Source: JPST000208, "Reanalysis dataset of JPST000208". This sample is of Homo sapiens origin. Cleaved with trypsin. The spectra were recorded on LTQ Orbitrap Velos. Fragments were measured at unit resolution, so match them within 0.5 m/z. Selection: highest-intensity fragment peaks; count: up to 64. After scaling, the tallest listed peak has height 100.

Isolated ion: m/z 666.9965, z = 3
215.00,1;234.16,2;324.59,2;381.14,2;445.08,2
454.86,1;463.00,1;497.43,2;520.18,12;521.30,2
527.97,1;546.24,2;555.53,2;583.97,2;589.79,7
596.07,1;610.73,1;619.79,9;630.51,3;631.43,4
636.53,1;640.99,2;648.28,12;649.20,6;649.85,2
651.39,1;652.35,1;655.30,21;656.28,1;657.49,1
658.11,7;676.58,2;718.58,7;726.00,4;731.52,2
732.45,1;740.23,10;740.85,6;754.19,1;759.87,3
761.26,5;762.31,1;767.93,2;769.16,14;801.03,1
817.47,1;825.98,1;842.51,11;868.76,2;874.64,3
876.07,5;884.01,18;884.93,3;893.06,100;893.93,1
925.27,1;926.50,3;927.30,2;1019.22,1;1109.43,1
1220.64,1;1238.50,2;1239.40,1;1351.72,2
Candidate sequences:
1) TITFTSSKNEELQGNDSK	confident
PTMs: none | Molecular formula: C83H135N23O34 | Theoretical neutral mass: 1997.9542 Da | Precursor error: +6.7 ppm | Matched intensity: 60% | Source protein: Zinc finger MYM-type protein 2 (ZMYM2, Q9UBW7) | Protein positions: 81-98 | Protein's organism: Homo sapiens | Stretches of unproven order: T1-I2, F4-T5, K8-E10, G14-K18
Annotation:
  520.18 y5
  648.28 y6
  324.59 y6++
  761.26 y7
  381.14 y7++
  631.43 y11++
  718.58 y13++
  842.51 y15++
  893.06 y16++
  555.53 b10++
  619.79 b11++
  740.23 b13++
  731.52 b13-H2O++
  769.16 y14++ or b14++
  521.30 y5 M+1
  649.20 y6 M+1
  762.31 y7 M+1